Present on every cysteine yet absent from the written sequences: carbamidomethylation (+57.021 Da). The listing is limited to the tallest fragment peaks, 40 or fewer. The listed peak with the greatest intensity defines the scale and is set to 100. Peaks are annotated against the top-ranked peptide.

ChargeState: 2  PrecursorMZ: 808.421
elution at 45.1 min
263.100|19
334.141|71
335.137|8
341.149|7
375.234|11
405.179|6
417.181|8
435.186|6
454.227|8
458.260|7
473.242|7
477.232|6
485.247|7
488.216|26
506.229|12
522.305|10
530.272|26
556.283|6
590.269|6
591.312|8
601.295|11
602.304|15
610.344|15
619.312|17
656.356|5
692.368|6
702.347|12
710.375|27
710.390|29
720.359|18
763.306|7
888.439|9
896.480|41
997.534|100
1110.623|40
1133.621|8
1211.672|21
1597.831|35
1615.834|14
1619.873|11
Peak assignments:
y3 +ISR 375.234
y4 +F 522.305
y6 +TS 710.390
y8 +SV 896.480
y9 +T 997.534
y10 +L 1110.623
y11 +T 1211.672
b2 +FD 263.100
b3 +A 334.141
b4 +A 405.179
b5 +T 506.229
b6 +L 619.312
b7 +T 720.359
y6-H2O 692.368
b5-H2O 488.216
b6-H2O 601.295
b7-H2O 702.347
b9-H2O 888.439
a6 591.312
prec 1615.834
Match: FDAATLTSVTSFISR
Conf.: 99%
Modified residues: none
Calculated monoisotopic mass: 1614.8253 Da
Backbone bonds with an ion: 9 of 14
From protein: TonB-dependent receptor (CCNA_03574, A0A0H3CDQ6)
Protein positions: 328-342
Species: Caulobacter vibrioides
Order not shown by the fragments: F1-D2, S8-V9, T10-S11, I13-R15

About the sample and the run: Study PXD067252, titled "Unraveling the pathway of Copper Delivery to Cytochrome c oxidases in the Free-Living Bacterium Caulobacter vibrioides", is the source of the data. The sample derives from Caulobacter vibrioides NA1000. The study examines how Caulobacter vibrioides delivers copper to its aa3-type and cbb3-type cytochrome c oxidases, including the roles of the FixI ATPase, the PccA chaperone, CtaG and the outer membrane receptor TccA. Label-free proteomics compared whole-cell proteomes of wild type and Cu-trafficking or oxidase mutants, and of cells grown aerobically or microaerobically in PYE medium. Sample details: strain: NA1000; material: whole cells. Protease used: trypsin. Instrument of acquisition: timsTOF Pro.